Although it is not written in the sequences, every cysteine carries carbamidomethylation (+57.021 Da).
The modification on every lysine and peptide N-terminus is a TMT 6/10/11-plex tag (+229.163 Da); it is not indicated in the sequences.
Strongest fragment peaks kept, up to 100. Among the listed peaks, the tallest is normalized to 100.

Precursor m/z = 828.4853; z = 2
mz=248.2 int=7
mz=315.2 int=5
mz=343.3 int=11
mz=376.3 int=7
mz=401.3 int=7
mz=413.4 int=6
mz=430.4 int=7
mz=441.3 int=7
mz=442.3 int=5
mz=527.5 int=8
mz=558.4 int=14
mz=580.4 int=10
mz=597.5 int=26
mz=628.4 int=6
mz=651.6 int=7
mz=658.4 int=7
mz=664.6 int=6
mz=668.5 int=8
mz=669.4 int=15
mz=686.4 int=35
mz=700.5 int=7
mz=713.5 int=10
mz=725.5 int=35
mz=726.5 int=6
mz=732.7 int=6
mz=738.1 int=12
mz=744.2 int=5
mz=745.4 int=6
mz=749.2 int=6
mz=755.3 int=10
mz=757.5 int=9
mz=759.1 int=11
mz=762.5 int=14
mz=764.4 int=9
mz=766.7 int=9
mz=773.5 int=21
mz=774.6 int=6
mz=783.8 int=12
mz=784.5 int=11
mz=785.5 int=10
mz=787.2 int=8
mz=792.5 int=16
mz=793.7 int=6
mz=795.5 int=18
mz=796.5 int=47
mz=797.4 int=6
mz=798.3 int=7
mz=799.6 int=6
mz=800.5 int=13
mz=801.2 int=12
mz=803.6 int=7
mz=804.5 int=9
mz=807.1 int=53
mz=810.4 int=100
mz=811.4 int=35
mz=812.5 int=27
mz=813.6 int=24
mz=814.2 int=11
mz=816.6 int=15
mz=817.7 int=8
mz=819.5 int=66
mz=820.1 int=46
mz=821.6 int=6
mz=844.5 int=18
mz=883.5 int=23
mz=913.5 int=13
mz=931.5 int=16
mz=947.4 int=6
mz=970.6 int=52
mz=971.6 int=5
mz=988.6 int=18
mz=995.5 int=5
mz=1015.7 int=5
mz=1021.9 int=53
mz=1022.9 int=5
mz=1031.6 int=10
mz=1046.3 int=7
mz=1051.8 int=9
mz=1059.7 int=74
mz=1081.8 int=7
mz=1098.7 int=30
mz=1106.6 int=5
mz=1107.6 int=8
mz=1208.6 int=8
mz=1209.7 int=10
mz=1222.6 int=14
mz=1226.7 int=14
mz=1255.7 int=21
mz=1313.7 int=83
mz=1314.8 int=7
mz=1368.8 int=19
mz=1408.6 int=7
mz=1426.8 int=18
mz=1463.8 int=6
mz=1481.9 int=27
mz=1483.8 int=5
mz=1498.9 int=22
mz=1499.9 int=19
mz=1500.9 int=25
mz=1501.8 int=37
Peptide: LSQQSASGAPVLLR
Assignment confidence: almost certain
Modified residues: only the fixed ones | Chemical formula: C69[13C]4H127N20[15N]O22 | Calculated mass: 1654.9569 Da | Explained intensity: 47% | Bond coverage: 12 of 13 | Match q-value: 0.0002 | Order not fixed by the main ion series: P10-V11
Peak identities: {"y13": 1313.7, "b9": 1059.7, "p-H2O 2+": 819.5, "y10": 970.6, "b4": 686.4, "y7": 725.5, "y11": 1098.7, "y8": 812.5, "b13": 1481.9, "y5": 597.5, "y9": 883.5, "b5": 773.5, "b11": 1255.7, "b12": 1368.8, "b8": 988.6, "y8-NH3": 795.5, "b6": 844.5, "b7": 931.5, "a6": 816.6, "b4-NH3": 669.4, "y12": 1226.7, "b3": 558.4, "b7-H2O": 913.5, "b1": 343.3, "y12-NH3": 1209.7, "a9": 1031.6, "y5-NH3": 580.4, "y6 or b4-H2O": 668.5, "y13 13C": 1314.8, "y3": 401.3, "b2": 430.4, "a4": 658.4, "a5": 745.4, "b13-H2O": 1463.8, "b5 13C": 774.6, "y7 13C": 726.5, "a1": 315.2}

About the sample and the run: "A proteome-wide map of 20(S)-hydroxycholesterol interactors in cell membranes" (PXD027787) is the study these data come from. Taxonomy: Mus musculus. Sample conditions: strain: NIH3T3; material: cell lysate; extract: biotinylated 20(S)-hydroxycholesterol probe pulldown; method: TMT6plex labelling, real-time search. The digesting enzyme was trypsin. The method of fragmentation was CID. Fragments were measured at unit resolution, so match them within 0.5 m/z.